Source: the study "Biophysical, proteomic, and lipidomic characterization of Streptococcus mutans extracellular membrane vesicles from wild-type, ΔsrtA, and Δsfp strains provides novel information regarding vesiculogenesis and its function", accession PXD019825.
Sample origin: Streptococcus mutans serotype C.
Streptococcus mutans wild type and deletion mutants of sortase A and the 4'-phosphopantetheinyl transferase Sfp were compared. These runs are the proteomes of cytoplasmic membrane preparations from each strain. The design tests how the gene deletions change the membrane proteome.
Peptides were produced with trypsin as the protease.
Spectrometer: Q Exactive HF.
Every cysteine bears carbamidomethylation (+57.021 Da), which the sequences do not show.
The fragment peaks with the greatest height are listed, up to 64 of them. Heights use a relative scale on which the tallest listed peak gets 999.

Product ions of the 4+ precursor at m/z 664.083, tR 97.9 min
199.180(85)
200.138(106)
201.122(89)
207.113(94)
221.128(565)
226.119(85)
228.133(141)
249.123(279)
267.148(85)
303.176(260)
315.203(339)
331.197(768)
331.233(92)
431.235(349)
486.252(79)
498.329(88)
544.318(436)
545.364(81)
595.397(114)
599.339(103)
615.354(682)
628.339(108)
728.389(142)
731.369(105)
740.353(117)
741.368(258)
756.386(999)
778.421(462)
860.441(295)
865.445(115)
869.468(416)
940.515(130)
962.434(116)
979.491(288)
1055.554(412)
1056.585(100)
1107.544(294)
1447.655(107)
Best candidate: LRDLEEIATSFDGVQNSYALQAGR
Probability: 0.90
Chemical formula: C114H181N33O40 | Calculated mass: 2652.3144 Da | Intensity explained: 50% | Backbone bonds with an ion: 10 of 23 | Protein's organism: Streptococcus mutans | Measured neutral mass: 2652.303 Da | Order not fixed by the main ion series: L1-E6, A8-V14, A22-R24
Peak annotations: {"internal VQ-CO": 200.138, "internal VQ": 228.133, "y3": 303.176, "y4": 431.235, "y5": 544.318, "y6": 615.354, "a6": 728.389, "b6": 756.386, "y7": 778.421, "y8": 865.445, "b7": 869.468, "y9": 979.491, "y10": 1107.544}